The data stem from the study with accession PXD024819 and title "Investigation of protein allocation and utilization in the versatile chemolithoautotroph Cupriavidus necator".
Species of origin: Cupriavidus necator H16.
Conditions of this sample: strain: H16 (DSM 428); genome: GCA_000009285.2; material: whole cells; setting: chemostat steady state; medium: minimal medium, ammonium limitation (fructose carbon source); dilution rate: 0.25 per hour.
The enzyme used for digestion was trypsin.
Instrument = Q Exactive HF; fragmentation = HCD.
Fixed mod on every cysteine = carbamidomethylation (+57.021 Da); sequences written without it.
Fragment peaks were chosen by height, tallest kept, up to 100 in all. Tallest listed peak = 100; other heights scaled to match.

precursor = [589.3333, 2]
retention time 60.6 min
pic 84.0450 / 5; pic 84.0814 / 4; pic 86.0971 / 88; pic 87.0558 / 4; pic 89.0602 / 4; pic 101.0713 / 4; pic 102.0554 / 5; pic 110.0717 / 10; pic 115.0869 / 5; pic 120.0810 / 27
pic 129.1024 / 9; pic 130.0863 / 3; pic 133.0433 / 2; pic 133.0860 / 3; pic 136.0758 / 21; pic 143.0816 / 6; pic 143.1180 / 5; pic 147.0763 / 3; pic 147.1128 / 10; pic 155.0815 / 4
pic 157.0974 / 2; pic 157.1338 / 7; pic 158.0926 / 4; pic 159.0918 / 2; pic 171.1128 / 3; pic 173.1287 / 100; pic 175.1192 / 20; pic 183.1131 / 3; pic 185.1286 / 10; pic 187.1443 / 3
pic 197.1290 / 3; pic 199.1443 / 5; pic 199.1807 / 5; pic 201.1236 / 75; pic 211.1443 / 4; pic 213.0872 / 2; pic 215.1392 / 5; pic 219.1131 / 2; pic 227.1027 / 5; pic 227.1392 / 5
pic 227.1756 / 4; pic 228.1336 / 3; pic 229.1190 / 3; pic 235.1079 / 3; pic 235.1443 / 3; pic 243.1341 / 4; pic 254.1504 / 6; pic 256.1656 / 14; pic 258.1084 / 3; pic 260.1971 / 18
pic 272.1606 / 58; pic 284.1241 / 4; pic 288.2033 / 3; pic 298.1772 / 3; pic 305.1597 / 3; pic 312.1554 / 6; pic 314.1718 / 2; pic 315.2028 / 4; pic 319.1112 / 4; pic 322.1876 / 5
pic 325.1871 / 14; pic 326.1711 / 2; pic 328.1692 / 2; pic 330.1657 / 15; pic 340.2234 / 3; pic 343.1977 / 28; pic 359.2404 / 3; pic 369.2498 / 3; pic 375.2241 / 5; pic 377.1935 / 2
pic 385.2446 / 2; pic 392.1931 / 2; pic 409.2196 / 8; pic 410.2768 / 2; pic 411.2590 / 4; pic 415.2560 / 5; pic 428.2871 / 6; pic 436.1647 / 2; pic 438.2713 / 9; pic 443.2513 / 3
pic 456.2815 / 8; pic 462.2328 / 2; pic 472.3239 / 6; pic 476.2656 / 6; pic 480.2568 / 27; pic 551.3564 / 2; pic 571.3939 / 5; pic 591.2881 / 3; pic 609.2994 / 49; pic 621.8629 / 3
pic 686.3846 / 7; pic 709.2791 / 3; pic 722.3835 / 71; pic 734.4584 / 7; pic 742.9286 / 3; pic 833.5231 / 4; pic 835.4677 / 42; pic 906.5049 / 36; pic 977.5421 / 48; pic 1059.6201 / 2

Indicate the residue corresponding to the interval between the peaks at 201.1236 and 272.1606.
Peak-to-peak difference 71.0370; matches alanine (A), residue mass 71.0371.

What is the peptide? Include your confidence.
SLAALLEASFR
Conf.: 99%

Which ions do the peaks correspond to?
{"immonium E-H2O": 84.0450, "immonium L/I": 86.0971, "immonium E": 102.0554, "int(AA-CO)": 115.0869, "immonium F": 120.0810, "int(AA)": 143.0816, "int(LA-CO)": 157.1338, "y(1)-NH3+": 158.0926, "a(2)+": 173.1287, "y(1)+": 175.1192, "b(2)-H2O+": 183.1131, "int(LA)": 185.1286, "int(LL-CO)": 199.1807, "b(2)+": 201.1236, "int(LE-CO)": 215.1392, "int(LL)": 227.1756, "int(SF)": 235.1079, "int(LE)": 243.1341, "b(3)-H2O+": 254.1504, "int(LAA)": 256.1656, "b(3)+": 272.1606, "y(2)-NH3+": 305.1597, "int(LEA)": 314.1718, "a(4)+": 315.2028, "y(2)+": 322.1876, "b(4)-H2O+": 325.1871, "b(4)+": 343.1977, "int(LAAL)": 369.2498, "y(3)-NH3+": 392.1931, "y(3)+": 409.2196, "a(5)+": 428.2871, "b(5)-H2O+": 438.2713, "b(5)+": 456.2815, "y(4)+": 480.2568, "b(6)-H2O+": 551.3564, "y(5)-H2O+": 591.2881, "y(5)+": 609.2994, "y(6)+": 722.3835, "y(7)+": 835.4677, "y(8)+": 906.5049, "y(9)+": 977.5421}
Probably mixed in: CFQCLPEVYVLAIR, 3+, precursor 589.97. Ions: y(2)+ 288.2033, y(3)+ 359.2404, b(3)+ 436.1647, y(4)+ 472.3239, y(5)+ 571.3939, b(5)+ 709.2791, y(6)+ 734.4584, y(7)+ 833.5231, y(9)+ 1059.6201